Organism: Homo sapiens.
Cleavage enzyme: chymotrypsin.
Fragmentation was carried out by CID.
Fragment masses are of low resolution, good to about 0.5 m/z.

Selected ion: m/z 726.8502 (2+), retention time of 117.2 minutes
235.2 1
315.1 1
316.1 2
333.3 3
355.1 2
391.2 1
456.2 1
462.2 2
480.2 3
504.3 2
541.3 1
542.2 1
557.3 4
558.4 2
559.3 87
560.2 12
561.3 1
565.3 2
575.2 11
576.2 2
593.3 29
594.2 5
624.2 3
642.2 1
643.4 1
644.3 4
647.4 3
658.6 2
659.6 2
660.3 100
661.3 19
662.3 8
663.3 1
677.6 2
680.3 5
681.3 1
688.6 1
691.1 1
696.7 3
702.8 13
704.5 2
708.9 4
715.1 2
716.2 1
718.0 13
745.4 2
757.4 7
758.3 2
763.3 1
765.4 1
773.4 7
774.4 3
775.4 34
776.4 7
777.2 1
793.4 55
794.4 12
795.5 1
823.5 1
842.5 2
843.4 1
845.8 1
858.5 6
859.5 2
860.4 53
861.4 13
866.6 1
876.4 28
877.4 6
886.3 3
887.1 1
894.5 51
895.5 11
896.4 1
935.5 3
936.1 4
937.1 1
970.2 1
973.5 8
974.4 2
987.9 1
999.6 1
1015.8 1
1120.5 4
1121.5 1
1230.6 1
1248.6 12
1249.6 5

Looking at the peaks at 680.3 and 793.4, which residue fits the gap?
The observed gap, 113.1, agrees with the residue mass of leucine or isoleucine (L/I), 113.1.

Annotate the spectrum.
333.3: y2
559.3: y4
660.3: y5
773.4: y6
860.4: y7
480.2: b5
593.3: b6
680.3: b7
793.4: b8
894.5: b9
1120.5: b11
1248.6: b12
842.5: y7-H2O
575.2: b6-H2O
775.4: b8-H2O
876.4: b9-H2O
718.0: precursor-H2O++
560.2: y4 iso1
576.2: b6-H2O iso1
594.2: b6 iso1
661.3: y5 iso1
681.3: b7 iso1
774.4: y6 iso1
776.4: b8-H2O iso1
794.4: b8 iso1
861.4: y7 iso1
895.5: b9 iso1
1121.5: b11 iso1
1249.6: b12 iso1

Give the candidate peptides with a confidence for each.
AASSYLSLTPEQW
Estimated confidence: very likely

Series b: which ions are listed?
b5, b6, b7, b8, b9, b11 and b12.

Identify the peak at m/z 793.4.
The annotation at m/z 793.4 is b8, which stands for the first 8 residues (AASSYLSL), charge 1+.

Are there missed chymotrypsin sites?
The missed-cleavage count is 3, with no cut after Y5, L6 and L8.